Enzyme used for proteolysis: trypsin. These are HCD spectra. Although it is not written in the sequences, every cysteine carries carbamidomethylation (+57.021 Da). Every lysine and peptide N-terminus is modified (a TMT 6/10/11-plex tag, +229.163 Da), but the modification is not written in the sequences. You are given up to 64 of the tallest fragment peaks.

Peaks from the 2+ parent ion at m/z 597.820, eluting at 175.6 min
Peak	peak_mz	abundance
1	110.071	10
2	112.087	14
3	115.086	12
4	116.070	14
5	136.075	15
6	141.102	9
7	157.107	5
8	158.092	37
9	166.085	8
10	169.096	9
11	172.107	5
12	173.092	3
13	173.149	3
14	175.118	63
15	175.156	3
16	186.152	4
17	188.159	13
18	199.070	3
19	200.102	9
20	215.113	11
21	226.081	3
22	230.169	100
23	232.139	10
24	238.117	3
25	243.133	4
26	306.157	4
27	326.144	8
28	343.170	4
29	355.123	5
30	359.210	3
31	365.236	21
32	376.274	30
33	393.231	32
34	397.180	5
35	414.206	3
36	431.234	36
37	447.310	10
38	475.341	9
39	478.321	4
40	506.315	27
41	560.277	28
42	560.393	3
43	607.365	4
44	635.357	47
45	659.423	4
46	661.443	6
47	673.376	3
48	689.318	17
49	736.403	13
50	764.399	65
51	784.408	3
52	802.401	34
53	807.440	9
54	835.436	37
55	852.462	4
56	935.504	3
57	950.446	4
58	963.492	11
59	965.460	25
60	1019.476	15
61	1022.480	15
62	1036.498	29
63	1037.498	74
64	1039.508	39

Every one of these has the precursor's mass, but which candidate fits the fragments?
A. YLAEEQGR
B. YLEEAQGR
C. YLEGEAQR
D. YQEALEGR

B fits best. Match counts for b and y ions: 8 for A, 12 for B, 7 for C and 5 for D.

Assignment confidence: 0.99
Matched peaks: whole tag (230.169), b4 (764.399), y1 (175.118), b3 (635.357), b5 (835.436), y1-17 (158.092), y4 (431.234), y7 (802.401), b1 (393.231), y5 (560.277), b2 (506.315), a1 (365.236), y6 (689.318), immonium Y (136.075), immonium R-17 (112.087), a4 (736.403), y2-17 (215.113), b6 (963.492), y2 (232.139), int(AQ) (200.102), a5 (807.440), int(AQ-28) (172.107), y1-18 (157.107), a3 (607.365), a2 (478.321), y3-17 (343.170), int(LE) (243.133), y4-17 (414.206), a6 (935.504)